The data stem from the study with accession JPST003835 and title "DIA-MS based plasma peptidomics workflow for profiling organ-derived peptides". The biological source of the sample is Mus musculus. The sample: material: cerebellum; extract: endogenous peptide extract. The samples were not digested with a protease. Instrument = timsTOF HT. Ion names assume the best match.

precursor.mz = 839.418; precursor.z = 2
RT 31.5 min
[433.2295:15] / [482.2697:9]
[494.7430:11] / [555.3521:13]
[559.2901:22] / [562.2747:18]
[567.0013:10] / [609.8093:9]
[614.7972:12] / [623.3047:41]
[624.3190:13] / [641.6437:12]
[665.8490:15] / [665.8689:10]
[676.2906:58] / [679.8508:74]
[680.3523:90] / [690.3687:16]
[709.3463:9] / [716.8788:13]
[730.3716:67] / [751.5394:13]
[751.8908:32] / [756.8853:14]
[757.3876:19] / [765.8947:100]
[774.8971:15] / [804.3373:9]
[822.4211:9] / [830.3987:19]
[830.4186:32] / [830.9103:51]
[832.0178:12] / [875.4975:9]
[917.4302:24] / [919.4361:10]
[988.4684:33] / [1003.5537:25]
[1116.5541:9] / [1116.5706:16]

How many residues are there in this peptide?
It has 14 residues.

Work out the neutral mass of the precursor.
In daltons, 1676.821, from (m/z − 1.00728) × 2.

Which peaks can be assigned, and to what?
y4 433.2295, b8++ 494.7430, y10++ 559.2901, y5 562.2747, b10-NH3++ 614.7972, b10++ 623.3047, b5 676.2906, b11++ 679.8508, b11++ iso1 680.3523, y6 690.3687, b12++ 730.3716, b13-H2O++ 756.8853, b13-NH3++ 757.3876, b13++ 765.8947, b6 804.3373, precursor-H2O++ 830.4186, precursor-NH3++ 830.9103, b7 917.4302, b8 988.4684, b9 1116.5541

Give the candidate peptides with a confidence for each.
WSRMDQLAKELTAE - 0.99